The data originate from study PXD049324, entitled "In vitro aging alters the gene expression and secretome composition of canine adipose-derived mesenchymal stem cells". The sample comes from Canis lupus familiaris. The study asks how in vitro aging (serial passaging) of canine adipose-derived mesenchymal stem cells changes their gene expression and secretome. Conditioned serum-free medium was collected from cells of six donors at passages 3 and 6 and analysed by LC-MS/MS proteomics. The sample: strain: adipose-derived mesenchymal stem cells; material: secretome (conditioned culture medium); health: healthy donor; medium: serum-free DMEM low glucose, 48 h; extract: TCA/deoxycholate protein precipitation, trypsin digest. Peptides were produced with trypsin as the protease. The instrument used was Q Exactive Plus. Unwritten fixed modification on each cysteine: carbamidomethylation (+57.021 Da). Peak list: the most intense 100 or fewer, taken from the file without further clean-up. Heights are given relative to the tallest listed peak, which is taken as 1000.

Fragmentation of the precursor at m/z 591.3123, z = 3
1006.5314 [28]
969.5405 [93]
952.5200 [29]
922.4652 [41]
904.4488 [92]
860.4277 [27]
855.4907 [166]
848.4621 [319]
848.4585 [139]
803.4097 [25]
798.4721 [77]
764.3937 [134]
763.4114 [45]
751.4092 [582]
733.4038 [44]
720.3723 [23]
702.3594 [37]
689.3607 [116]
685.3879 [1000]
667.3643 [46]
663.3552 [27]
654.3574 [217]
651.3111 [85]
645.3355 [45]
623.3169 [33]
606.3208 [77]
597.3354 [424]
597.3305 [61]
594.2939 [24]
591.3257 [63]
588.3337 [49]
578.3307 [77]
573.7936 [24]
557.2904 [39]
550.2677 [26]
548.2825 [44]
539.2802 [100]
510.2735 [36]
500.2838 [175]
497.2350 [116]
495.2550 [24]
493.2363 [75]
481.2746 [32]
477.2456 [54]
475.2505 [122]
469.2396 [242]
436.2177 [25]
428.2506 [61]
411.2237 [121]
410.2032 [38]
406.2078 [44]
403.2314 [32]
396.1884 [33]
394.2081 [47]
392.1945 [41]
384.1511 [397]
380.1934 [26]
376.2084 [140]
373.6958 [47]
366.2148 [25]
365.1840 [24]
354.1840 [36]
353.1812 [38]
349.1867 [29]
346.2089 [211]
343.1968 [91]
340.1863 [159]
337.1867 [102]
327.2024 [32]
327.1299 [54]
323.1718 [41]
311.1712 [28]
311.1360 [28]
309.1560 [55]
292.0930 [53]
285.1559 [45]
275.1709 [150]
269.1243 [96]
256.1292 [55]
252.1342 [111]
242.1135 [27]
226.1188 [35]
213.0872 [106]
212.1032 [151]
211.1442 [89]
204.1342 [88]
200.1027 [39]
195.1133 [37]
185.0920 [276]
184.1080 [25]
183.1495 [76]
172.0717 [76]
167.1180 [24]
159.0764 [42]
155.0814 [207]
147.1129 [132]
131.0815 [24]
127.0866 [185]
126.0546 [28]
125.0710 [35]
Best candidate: TGPPGPSGITGPPGPPGAAGK as its M+2 isotope (secure, 99%)
Modified residues: none; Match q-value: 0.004; Protein's organism: Canis lupus; Measured neutral mass: 1770.915 Da (M+2 peak); Order not fixed by the main ion series: T1-G2, P6-S7, T10-G11
What each peak is:
| m/z | ion |
|---|---|
| 131.0815 | a2 |
| 147.1129 | y1 |
| 159.0764 | b2 |
| 200.1027 | int GAA |
| 204.1342 | y2 |
| 226.1188 | int PGA |
| 242.1135 | int GPS |
| 252.1342 | int GPP |
| 256.1292 | b3 |
| 275.1709 | y3 |
| 309.1560 | int GPPG |
| 323.1718 | int PPGA |
| 346.2089 | y4 |
| 349.1867 | int PPGP |
| 353.1812 | b4 |
| 376.2084 | y9 2+ |
| 392.1945 | b5-H2O |
| 394.2081 | int PPGAA |
| 396.1884 | int PGPSG |
| 403.2314 | y5 |
| 406.2078 | int PGPPG |
| 410.2032 | b5 |
| 436.2177 | int PPGPS |
| 477.2456 | int PGPPGA |
| 495.2550 | y12-NH3 2+ |
| 500.2838 | y6 |
| 594.2939 | b7 |
| 597.3354 | y7 |
| 623.3169 | a8 |
| 651.3111 | b8 |
| 654.3574 | y8 |
| 751.4092 | y9 |
| 764.3937 | b9 |
| 848.4621 | y10 |
| 904.4488 | b11-H2O |
| 922.4652 | b11 |
| 1006.5314 | y12 |